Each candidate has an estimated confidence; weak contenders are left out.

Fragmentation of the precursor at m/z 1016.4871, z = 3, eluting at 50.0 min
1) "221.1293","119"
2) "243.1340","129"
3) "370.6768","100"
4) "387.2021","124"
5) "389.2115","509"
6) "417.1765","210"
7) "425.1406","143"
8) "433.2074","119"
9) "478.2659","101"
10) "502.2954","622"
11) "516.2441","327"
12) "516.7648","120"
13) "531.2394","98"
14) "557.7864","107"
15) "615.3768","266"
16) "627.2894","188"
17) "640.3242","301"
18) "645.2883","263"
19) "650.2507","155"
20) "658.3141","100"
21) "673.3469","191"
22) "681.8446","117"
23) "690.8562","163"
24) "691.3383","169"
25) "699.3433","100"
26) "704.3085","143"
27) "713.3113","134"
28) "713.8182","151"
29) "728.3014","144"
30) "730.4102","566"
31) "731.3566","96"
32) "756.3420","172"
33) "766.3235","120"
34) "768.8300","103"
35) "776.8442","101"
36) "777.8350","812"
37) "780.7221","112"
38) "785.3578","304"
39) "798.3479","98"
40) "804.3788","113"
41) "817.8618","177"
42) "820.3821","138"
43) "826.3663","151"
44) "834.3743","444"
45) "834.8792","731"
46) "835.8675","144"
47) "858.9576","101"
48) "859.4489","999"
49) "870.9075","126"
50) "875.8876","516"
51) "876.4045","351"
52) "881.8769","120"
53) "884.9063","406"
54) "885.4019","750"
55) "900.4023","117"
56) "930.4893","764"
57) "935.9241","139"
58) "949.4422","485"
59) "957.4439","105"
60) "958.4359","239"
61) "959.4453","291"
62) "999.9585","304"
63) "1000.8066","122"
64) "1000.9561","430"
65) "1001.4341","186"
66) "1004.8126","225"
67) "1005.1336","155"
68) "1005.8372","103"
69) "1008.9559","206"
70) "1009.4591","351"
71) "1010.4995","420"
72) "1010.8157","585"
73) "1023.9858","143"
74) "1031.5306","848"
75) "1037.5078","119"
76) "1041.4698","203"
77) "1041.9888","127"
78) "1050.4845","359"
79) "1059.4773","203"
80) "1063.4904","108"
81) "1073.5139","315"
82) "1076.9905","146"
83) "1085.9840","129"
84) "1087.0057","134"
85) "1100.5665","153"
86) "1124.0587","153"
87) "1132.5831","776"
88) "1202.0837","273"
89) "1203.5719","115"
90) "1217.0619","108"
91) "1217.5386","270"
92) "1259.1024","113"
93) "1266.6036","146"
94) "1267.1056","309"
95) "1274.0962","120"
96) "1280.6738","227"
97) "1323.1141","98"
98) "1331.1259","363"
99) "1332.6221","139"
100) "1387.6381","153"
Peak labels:
y5-NH3++: 243.13
b4: 387.20
y4: 389.21
GVME internal: 417.18
HDGD internal: 425.14
y5: 502.30
b5: 516.24
y11-H2O++: 557.79
y6: 615.38
b12++: 627.29
y12++: 640.32
b6: 645.29
y13-H2O++: 681.84
y13++: 690.86
b14-H2O++: 704.31
b14++: 713.31
b14++ isotope: 713.82
y7: 730.41
b15-H2O++: 768.83
b15++: 777.84
b8-H2O: 785.36
b16++: 834.37
b16++ isotope: 834.88
y8: 859.45
b17-H2O++: 875.89
b17++: 884.91
b17++ isotope: 885.40
y9: 930.49
b18-H2O++: 949.44
b18++: 958.44
b19-H2O++: 999.96
b19++: 1008.96
b19++ isotope: 1009.46
precursor-H2O+++: 1010.50
precursor-NH3+++: 1010.82
y19++: 1023.99
y10: 1031.53
b20-H2O++: 1050.48
b20++: 1059.48
y20++: 1073.51
b21-H2O++: 1085.98
y11: 1132.58
y23++: 1202.08
b23++: 1217.06
y24++: 1266.60
y24++ isotope: 1267.11
y25++: 1331.13
y26-H2O++: 1387.64
Top candidate: VGVMEEGTVVHDGDEITFTTAEDIIGNAK - 99%
Calculated monoisotopic mass: 3046.4441 Da
Bonds covered: 18 of 28
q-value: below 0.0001
Residues the ladder does not order: V1-M4, G7-V9, H11-D12, G13-D14, G26-K29

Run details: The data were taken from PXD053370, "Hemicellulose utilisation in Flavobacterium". The sample was sourced from Flavobacterium sp. F52. Sample conditions: strain: DSM2064 (UW101); material: whole cells; medium: minimal A medium with glucose. Digest: trypsin. Recorded on Orbitrap Fusion.